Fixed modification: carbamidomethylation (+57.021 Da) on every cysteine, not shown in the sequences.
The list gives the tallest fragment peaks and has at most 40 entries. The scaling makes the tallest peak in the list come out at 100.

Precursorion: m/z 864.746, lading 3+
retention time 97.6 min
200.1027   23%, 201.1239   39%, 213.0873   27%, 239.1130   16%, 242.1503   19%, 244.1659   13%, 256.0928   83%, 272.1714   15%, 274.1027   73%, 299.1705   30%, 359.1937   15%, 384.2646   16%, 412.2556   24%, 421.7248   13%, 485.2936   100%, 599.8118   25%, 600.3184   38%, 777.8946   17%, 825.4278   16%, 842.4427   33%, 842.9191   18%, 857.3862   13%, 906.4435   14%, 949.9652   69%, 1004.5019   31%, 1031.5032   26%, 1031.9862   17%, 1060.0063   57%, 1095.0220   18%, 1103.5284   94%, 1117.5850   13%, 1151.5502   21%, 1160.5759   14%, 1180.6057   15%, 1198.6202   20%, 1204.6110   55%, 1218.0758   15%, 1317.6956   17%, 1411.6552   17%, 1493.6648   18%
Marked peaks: internal-LS = 201.1239; internal-QL = 242.1503; b3-H2O = 256.0928; y2 = 272.1714; b3 = 274.1027; y7²⁺ = 421.7248; y4 = 485.2936; y11²⁺ = 599.8118; y5 = 600.3184; y14²⁺ = 777.8946; y7-NH3 = 825.4278; y7 = 842.4427; y16²⁺ = 906.4435; y17²⁺ = 949.9652; y18²⁺ = 1031.5032; y19²⁺ = 1060.0063; y20-NH3²⁺ = 1095.0220; y20²⁺ = 1103.5284; y21-NH3²⁺ = 1151.5502; y11-H2O = 1180.6057; y11 = 1198.6202
Peptide matches: {"GTDLSGYSQEQLDAVADELN(+0.98)GRPR": 0.99}
Elemental formula: C107H170N32O43
Calculated monoisotopic mass: 2591.2100 Da
Bond coverage: 12 of 23
Protein: Transposase IS1088 (tnpA, Q1LB62)
Protein positions: 292-315
Taxon: Cupriavidus metallidurans
Observed mass: 2591.216 Da
Order not fixed by the main ion series: G1-D3, Q9-E10, Q11-D13, A14-D17, E18-L19, G21-R22, P23-R24

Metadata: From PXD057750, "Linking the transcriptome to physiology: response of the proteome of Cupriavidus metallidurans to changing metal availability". The sample was sourced from Cupriavidus metallidurans CH34. Recorded for this sample: medium: Tris-buffered mineral salt medium with sodium gluconate. Peptides were generated by digestion with trypsin. Instrument and fragmentation method: Orbitrap Exploris 480, HCD.